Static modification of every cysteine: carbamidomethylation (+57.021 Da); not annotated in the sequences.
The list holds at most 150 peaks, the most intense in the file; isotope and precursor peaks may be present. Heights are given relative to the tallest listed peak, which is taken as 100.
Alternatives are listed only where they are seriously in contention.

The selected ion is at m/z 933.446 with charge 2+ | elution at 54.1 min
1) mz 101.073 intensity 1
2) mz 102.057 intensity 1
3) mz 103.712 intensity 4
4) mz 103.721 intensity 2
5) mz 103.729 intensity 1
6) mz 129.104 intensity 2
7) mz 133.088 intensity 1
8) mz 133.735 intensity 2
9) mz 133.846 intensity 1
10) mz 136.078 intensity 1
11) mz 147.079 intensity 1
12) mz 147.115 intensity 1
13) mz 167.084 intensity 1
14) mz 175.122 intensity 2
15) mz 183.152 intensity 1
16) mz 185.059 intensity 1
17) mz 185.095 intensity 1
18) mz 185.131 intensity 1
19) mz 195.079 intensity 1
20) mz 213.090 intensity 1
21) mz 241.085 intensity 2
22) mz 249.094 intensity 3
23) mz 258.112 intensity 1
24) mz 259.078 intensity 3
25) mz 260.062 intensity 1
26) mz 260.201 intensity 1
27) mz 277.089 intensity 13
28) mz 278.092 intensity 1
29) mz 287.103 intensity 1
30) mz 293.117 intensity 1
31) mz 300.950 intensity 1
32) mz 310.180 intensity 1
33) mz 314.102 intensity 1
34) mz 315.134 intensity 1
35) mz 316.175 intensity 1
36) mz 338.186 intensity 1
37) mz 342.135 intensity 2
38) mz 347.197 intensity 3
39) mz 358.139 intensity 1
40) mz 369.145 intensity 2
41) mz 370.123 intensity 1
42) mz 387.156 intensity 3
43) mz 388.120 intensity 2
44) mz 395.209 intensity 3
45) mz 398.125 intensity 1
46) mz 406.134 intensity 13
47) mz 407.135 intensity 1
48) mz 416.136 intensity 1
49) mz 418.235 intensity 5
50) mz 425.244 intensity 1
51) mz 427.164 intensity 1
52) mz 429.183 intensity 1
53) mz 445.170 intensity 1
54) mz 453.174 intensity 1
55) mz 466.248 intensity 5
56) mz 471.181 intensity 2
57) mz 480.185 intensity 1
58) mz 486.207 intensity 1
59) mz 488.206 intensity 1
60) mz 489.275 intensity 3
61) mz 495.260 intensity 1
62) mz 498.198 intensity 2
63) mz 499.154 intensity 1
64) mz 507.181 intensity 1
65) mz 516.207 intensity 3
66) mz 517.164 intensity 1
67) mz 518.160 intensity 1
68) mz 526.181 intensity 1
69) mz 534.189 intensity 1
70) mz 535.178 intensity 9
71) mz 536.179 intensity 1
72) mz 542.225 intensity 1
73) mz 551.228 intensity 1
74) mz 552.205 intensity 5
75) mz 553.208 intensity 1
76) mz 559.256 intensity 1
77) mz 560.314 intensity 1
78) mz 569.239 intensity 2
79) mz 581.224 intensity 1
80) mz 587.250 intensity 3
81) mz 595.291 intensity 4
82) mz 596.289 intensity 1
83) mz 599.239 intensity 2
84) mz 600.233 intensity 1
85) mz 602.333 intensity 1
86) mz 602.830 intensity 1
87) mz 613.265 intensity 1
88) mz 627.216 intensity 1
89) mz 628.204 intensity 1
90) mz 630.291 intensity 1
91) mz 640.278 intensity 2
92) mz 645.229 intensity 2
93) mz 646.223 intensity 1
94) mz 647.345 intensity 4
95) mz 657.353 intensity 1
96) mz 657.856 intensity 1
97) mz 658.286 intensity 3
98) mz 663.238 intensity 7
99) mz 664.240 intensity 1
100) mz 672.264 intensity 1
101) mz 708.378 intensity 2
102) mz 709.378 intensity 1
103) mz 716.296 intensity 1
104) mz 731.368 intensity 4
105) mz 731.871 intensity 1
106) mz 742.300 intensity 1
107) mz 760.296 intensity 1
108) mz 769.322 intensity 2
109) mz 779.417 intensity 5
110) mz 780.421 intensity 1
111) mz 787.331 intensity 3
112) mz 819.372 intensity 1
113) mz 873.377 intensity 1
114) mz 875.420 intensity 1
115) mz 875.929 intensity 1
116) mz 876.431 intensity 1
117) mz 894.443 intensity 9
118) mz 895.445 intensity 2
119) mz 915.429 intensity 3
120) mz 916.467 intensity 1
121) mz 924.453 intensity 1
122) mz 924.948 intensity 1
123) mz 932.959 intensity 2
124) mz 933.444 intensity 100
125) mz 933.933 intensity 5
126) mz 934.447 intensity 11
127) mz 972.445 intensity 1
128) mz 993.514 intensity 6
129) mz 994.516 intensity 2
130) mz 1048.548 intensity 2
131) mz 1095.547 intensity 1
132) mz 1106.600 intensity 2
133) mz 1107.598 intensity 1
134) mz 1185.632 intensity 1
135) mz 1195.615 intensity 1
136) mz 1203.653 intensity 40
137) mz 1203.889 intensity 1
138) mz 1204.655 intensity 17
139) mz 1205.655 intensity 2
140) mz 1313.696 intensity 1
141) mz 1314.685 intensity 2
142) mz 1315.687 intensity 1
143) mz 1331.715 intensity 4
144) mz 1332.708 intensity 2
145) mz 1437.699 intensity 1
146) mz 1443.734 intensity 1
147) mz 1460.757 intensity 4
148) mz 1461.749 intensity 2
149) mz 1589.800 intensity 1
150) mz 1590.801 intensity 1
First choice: M[Oxidation]EEEQPIVDALEAGYR [99%]
Elemental formula: C79H124N20O30S
Calculated monoisotopic mass: 1864.8513 Da
Share of listed intensity explained: 72%
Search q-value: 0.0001
From protein: Aldo/keto reductase (ytbE, A0A1D2LK16)
Taxon: Brochothrix thermosphacta
Order not shown by the fragments: M1-E2
What each peak is: 101.07 [immonium Q], 102.06 [immonium E], 136.08 [immonium Y], 175.12 [y(1)], 185.13 [internal AL], 213.09 [b(2)-CH4SO], 249.09 [a(2)], 258.11 [internal EQ], 259.08 [b(2)-H2O], 277.09 [b(2)], 278.09 [b(2) M+1], 338.19 [y(2)], 342.14 [b(3)-CH4SO], 369.15 [internal EEQ-H2O], 387.16 [internal EEQ], 388.12 [b(3)-H2O], 395.21 [y(3)], 406.13 [b(3)], 407.14 [b(3) M+1], 425.24 [internal PIVD], 466.25 [y(4)], 471.18 [b(4)-CH4SO], 507.18 [a(4)], 517.16 [b(4)-H2O], 535.18 [b(4)], 536.18 [b(4) M+1], 595.29 [y(5)], 599.24 [b(5)-CH4SO], 602.33 [y(11)^2+], 602.83 [y(11)^2+ M+1], 645.23 [b(5)-H2O], 657.35 [y(12)-H2O^2+], 657.86 [y(12)-H2O^2+ M+1], 663.24 [b(5)], 664.24 [b(5) M+1], 708.38 [y(6)], 709.38 [y(6) M+1], 760.30 [b(6)], 779.42 [y(7)], 780.42 [y(7) M+1], 873.38 [b(7)], 876.43 [y(8)-H2O], 894.44 [y(8)], 895.45 [y(8) M+1], 933.44 [precursor^2+], 972.45 [b(8)], 993.51 [y(9)], 994.52 [y(9) M+1], 1106.60 [y(10)], 1107.60 [y(10) M+1], 1185.63 [y(11)-H2O], 1203.65 [y(11)], 1204.66 [y(11) M+1], 1205.66 [y(11) M+2], 1313.70 [y(12)-H2O], 1314.69 [y(12)-NH3], 1315.69 [y(12)-NH3 M+1], 1331.72 [y(12)], 1332.71 [y(12) M+1], 1443.73 [y(13)-NH3], 1460.76 [y(13)], 1461.75 [y(13) M+1], 1589.80 [y(14)], 1590.80 [y(14) M+1]

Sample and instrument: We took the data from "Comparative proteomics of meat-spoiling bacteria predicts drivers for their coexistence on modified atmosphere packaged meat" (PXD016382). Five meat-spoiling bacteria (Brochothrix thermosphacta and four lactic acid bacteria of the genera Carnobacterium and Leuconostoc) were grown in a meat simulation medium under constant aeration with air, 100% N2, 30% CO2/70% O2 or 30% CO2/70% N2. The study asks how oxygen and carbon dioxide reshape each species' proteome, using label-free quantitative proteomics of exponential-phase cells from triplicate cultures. The protein sample was treated with trypsin for digestion. Fragment spectra were generated by HCD and measured on Q Exactive HF-X.